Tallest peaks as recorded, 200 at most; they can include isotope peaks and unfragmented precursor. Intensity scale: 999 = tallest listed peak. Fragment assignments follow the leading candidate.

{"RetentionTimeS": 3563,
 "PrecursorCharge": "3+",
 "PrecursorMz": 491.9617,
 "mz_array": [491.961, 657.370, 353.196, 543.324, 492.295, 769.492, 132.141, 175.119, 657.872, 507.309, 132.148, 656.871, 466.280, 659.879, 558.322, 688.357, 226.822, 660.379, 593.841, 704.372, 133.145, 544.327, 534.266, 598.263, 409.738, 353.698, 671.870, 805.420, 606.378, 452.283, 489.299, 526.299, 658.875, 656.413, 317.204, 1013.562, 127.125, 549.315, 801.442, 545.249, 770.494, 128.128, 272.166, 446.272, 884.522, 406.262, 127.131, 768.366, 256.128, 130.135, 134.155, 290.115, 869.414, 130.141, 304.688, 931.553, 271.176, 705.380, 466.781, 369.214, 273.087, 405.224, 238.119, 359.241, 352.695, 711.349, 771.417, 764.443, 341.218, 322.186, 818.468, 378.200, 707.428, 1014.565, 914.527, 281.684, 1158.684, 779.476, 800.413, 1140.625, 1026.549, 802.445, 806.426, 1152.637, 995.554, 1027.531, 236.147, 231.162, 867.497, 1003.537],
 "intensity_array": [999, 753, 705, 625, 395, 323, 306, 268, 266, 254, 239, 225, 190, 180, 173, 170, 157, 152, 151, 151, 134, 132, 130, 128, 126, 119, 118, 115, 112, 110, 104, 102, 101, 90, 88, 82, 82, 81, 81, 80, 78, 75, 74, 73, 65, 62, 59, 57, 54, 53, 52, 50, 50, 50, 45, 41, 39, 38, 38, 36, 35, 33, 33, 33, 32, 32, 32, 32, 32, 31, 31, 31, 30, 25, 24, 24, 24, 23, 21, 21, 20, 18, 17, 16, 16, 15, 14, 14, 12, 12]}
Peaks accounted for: 175.119 y1 | 359.241 y3 | 446.272 y4 | 543.324 y5 | 272.166 y5++ | 656.413 y6 | 769.492 y7 | 884.522 y8 | 1013.562 y9 | 231.162 b1++ | 353.196 b3++ | 818.468 b4 | 409.738 b4++ | 931.553 b5 | 466.280 b5++ | 558.322 b7++ | 593.841 b8++ | 271.176 y2-NH3 | 526.299 y5-NH3 | 867.497 y8-NH3 | 995.554 y9-H2O | 688.357 b3-NH3 | 801.442 b4-NH3 | 914.527 b5-NH3 | 549.315 b7-H2O++ | 491.961 prec+++ | 238.119 int. PSA-H2O | 256.128 int. PSA | 369.214 int. IPSA | 127.125 tag reporter | 127.131 tag reporter | 128.128 tag reporter | 130.135 tag reporter | 130.141 tag reporter | 132.141 tag reporter | 132.148 tag reporter | 133.145 tag reporter | 134.155 tag reporter | 353.698 b3++ isotope | 466.781 b5++ isotope | 492.295 prec+++ isotope | 544.327 y5 isotope | 770.494 y7 isotope | 802.445 b4-NH3 isotope | 1014.565 y9 isotope
Candidate peptides:
- [TMTpro]-REDLIPSALR 99%
Modifications: a TMTpro tag on the N-terminus
Molecular formula: C58[13C]7H113N17[15N]2O19
Monoisotopic mass: 1472.8636 Da
Precursor error: -0.2 ppm
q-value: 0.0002
Source protein: PilZ domain-containing protein (Bd3737, Q6MH26)
Location: 53-62
Taxon: Bdellovibrio bacteriovorus
Neutral mass: 1472.863 Da

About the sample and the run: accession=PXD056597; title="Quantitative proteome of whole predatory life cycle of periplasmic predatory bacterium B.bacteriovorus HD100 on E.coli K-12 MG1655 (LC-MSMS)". The analysed material came from Bdellovibrio bacteriovorus HD100. The protease used was trypsin. Spectrometer: Orbitrap Fusion Lumos.